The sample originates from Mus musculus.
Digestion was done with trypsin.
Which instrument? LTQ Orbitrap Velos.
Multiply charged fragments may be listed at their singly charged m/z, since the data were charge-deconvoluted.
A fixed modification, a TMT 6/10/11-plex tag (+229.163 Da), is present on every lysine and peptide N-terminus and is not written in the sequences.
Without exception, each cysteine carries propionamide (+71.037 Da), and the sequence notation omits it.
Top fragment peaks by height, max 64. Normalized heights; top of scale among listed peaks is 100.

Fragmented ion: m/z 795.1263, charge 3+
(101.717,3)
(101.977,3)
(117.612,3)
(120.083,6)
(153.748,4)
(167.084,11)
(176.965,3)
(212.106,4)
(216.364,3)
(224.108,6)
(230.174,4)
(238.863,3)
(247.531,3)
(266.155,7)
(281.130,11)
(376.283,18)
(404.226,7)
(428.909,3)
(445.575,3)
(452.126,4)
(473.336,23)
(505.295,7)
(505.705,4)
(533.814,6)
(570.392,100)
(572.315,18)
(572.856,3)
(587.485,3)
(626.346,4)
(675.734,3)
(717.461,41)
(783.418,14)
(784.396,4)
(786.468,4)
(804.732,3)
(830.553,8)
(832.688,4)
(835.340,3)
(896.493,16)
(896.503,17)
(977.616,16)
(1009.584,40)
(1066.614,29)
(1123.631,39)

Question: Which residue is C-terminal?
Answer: Residue: lysine (K).

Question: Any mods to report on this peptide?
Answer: No reportable modification.

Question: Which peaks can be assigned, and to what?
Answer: imm(F) (120.083), int PN (212.106), whole tag (230.174), int PAP (266.155), y1 (376.283), b1 (404.226), y2 (473.336), y3 (570.392), b3 (572.315), y4 (717.461), b5 (783.418), y5 (830.553), b6 (896.493), y6 (977.616), b7 (1009.584), b8 (1066.614), b9 (1123.631)

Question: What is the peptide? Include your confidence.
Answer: CPAPNLLGGPSVFIFPPK 0.99

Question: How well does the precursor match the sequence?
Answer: Against the calculated m/z of 795.1253, the error is +1.3 ppm.

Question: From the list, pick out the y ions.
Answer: y1, y2, y3, y4, y5 and y6.

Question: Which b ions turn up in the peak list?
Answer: b1, b3, b5, b6, b7, b8 and b9.

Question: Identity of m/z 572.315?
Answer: m/z 572.315 corresponds to b3, i.e. the first 3 residues (CPA), charge 1+.